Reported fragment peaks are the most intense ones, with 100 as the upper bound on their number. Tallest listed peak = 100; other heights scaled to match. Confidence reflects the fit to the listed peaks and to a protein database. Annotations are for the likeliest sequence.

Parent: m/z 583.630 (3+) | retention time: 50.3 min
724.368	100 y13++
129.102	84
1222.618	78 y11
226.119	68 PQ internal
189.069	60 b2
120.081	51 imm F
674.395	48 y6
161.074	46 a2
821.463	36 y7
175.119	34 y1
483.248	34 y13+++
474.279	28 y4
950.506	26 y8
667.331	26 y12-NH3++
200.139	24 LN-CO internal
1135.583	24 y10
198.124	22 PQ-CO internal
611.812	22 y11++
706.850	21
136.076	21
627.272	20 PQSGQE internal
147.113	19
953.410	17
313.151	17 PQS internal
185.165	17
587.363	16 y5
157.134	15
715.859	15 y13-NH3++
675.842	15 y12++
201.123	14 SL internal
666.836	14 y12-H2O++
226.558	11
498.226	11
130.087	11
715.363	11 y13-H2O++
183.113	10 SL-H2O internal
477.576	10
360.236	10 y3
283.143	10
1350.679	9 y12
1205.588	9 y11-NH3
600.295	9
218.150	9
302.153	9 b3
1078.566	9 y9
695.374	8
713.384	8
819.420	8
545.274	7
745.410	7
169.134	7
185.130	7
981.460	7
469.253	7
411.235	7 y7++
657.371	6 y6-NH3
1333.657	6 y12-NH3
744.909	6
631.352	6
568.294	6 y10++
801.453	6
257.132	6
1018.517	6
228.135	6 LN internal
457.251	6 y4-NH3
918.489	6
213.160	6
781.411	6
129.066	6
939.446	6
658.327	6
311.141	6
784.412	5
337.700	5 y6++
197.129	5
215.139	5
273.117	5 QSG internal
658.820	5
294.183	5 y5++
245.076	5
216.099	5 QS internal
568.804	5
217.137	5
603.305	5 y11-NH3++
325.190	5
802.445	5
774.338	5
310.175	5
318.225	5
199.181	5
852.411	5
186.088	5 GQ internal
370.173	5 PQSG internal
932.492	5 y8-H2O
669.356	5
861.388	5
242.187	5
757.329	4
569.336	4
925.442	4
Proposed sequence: GMIPQSGQEFSLNGKR - almost certain
Mods: none; Elemental formula: C74H121N23O24S; Calculated mass: 1747.8676 Da; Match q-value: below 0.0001; Precursor neutral mass: 1747.868 Da; Termini: one end was not made by the enzyme; Order taken from the database: G1-M2, G14-K15

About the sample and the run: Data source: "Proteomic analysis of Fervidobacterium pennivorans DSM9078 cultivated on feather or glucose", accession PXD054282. Sample source (organism): Fervidobacterium pennivorans DSM 9078. Recorded for this sample: strain: DSM 9078; genome: CP003260. Protease used: trypsin. For these measurements the instrument was Orbitrap Exploris 480.